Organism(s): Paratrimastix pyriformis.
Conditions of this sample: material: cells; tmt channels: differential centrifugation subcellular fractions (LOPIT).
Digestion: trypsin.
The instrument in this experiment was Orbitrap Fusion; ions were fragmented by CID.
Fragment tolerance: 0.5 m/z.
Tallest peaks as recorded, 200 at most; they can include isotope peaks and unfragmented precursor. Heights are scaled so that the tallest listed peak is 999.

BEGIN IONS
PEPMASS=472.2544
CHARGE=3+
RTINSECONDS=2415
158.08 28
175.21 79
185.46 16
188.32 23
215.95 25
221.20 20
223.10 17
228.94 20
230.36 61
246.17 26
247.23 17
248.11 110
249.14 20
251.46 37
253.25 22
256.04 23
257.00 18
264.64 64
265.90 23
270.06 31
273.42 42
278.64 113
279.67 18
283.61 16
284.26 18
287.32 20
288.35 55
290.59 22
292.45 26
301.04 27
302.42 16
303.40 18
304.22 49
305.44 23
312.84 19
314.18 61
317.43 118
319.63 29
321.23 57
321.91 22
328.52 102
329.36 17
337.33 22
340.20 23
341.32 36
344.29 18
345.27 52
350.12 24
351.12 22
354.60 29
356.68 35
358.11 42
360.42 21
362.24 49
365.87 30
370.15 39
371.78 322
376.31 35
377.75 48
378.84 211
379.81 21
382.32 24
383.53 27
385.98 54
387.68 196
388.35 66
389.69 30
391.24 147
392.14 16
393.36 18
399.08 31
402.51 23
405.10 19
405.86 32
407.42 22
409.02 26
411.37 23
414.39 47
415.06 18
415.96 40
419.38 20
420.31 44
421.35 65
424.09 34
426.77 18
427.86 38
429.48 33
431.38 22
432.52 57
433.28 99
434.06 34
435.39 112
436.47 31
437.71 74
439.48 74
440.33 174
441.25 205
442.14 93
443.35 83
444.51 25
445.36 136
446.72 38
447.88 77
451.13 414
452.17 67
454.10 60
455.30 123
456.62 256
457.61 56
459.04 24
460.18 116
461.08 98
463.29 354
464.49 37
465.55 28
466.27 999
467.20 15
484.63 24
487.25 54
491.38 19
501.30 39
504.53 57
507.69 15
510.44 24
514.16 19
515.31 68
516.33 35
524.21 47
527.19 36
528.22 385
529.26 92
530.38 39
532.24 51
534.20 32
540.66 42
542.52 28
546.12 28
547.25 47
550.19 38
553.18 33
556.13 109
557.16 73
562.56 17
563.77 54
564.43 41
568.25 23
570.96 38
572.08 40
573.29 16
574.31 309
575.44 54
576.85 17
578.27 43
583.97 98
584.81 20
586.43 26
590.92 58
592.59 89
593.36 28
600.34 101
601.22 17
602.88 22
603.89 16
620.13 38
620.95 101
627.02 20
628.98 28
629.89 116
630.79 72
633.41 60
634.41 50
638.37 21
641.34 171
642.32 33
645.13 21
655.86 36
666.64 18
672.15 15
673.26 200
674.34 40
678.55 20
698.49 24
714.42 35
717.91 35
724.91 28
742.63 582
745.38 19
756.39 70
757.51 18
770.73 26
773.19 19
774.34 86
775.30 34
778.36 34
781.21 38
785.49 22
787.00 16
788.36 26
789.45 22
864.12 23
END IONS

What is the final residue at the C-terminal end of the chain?
Arginine (R)

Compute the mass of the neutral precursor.
Applying (m/z − 1.00728) × 3 yields 1413.741 Da.

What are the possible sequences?
[TMT6plex]-DQTVTLSHER - very high, 99%

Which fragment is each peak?
441.25 -> y3 +HER | 528.22 -> y4 +S | 641.34 -> y5 +L | 371.78 -> y6^2+ +T | 574.31 -> b3 +[TMT6plex]-DQT | 673.26 -> b4 +V | 774.34 -> b5 +T | 387.68 -> b5^2+ | 620.95 -> b9^2+ | 455.30 -> b2-18 | 378.84 -> b5-18^2+ | 435.39 -> b6-18^2+ | 445.36 -> a2 | 466.27 -> parent-18^3+ | 529.26 -> y4 iso1 | 575.44 -> b3 iso1 | 642.32 -> y5 iso1 | 674.34 -> b4 iso1 | 775.30 -> b5 iso1

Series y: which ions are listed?
y3, y4, y5 and y6.

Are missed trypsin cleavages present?
None present.

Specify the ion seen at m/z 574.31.
What appears at m/z 574.31 is b3, namely the first 3 residues (DQT), charge 1+.